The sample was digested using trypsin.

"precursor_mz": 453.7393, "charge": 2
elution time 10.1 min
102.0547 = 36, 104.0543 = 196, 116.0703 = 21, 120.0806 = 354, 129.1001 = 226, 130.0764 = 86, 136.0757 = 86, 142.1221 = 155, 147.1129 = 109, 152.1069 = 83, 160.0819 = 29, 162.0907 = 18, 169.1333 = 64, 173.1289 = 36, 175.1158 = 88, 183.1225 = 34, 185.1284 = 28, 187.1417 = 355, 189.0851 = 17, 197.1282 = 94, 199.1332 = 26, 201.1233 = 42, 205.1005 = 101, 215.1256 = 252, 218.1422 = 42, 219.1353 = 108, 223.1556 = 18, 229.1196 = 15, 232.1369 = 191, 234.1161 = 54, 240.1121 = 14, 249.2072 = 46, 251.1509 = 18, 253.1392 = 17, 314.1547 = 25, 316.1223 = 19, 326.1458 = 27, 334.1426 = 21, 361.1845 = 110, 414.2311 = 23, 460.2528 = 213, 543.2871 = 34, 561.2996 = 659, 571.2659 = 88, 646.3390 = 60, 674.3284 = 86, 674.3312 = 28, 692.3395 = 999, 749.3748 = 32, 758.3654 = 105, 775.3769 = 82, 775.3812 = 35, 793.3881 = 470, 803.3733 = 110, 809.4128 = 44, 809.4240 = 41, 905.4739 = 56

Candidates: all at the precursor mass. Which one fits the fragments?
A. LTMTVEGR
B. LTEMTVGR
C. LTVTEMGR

LTMTVEGR, listed as A. Matched b and y ion counts: 7 for A, 4 for B and 4 for C.

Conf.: very high, 99%
What each peak is:
m/z 175.12: y1+ +R
m/z 232.14: y2+ +G
m/z 361.18: y3+ +E
m/z 460.25: y4+ +V
m/z 561.30: y5+ +T
m/z 692.34: y6+ +M
m/z 793.39: y7+ +T
m/z 543.29: y5-H2O+
m/z 674.33: y6-H2O+
m/z 775.38: y7-H2O+
m/z 197.13: b2-H2O+
m/z 187.14: a2+
m/z 173.13: internal TV-CO
m/z 201.12: internal TV
m/z 229.12: internal VE
m/z 334.14: internal TMT
m/z 102.05: E immonium
m/z 104.05: M immonium